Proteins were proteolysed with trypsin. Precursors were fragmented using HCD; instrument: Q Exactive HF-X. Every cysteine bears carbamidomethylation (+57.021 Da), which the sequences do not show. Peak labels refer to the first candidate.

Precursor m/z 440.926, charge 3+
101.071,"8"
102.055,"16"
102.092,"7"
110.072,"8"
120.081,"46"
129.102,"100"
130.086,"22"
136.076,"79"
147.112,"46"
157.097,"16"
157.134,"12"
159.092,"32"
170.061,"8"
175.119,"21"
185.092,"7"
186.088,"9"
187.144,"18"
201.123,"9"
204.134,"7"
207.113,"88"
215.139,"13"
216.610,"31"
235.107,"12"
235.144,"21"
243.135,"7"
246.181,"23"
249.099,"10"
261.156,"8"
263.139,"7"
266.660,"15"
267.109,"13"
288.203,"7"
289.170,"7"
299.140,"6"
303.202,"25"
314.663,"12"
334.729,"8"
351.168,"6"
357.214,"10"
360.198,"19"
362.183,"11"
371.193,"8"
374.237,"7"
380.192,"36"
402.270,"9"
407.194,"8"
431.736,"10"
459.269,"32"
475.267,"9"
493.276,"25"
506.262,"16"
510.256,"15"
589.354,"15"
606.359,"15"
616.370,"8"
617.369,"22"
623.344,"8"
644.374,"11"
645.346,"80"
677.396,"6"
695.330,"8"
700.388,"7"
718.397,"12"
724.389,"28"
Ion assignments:
mz,ion
147.112,y1+ +K
246.181,y2+ +V
303.202,y3+ +G
402.270,y4+ +V
644.374,y6+ +NQ
267.109,b2+ +EH
380.192,b3+ +L
493.276,b4+ +L
606.359,b5+ +L
677.396,b6+ +A
129.102,y1-H2O+
130.086,y1-NH3+
249.099,b2-H2O+
362.183,b3-H2O+
475.267,b4-H2O+
102.055,a1+
101.071,imm Q
110.072,imm H
Putative peptide: EHLLLANQVGVK 99%
Elemental formula: C59H101N17O17
Monoisotopic mass: 1319.7561 Da
Share of listed intensity explained: 32%
Precursor neutral mass: 1319.756 Da
Residues whose order the peaks leave open: E1-H2, N7-Q8